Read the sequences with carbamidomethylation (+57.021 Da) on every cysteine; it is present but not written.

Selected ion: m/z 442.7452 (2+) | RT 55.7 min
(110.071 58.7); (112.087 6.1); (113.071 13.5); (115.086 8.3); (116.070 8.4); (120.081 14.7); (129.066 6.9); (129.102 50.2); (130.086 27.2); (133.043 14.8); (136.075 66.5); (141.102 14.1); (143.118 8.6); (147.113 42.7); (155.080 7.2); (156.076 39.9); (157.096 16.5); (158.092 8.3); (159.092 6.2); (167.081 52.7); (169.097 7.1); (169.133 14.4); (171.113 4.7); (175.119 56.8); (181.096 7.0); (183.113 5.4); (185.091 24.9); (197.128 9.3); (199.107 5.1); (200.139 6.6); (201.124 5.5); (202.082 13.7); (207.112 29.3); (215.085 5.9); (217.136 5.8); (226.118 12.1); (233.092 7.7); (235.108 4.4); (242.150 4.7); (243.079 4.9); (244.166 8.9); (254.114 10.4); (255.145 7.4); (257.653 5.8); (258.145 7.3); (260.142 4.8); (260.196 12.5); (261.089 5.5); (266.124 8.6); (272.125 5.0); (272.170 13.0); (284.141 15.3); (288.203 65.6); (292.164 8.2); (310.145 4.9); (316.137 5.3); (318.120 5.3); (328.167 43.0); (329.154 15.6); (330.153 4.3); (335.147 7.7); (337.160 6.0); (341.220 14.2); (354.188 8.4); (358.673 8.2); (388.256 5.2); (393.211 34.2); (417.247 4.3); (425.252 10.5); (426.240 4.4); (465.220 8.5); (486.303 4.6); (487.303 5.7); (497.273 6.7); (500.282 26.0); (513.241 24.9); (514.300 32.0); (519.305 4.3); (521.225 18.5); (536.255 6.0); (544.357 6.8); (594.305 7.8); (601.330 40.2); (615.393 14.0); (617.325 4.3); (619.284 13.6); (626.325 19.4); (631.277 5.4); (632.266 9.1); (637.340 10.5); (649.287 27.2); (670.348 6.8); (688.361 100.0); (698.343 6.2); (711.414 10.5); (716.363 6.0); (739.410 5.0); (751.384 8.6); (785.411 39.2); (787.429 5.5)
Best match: VPSSPLER - confident
Modifications: none; Theoretical neutral mass: 883.4763 Da; Precursor mass error: -0.5 ppm; Backbone bonds with an ion: 6 of 7; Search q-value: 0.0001; Species: Mus musculus; Precursor neutral mass: 883.476 Da
Fragment annotation:
ion	m/z
y1+ +R	175.119
y3+ +LE	417.247
y4+ +P	514.300
y4++	257.653
y5+ +S	601.330
y6+ +S	688.361
y7+ +P	785.411
y7++	393.211
b2+ +VP	197.128
y1-NH3+	158.092
y4-NH3+	497.273
y5-H2O++	292.164
y6-H2O+	670.348
a2+	169.133
PSS-H2O internal	254.114
PSS internal	272.125
imm. R-NH3	112.087

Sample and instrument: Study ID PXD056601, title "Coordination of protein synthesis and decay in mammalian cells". organism=Mus musculus. Proteolysis: trypsin. Setup: Orbitrap Exploris 480, HCD.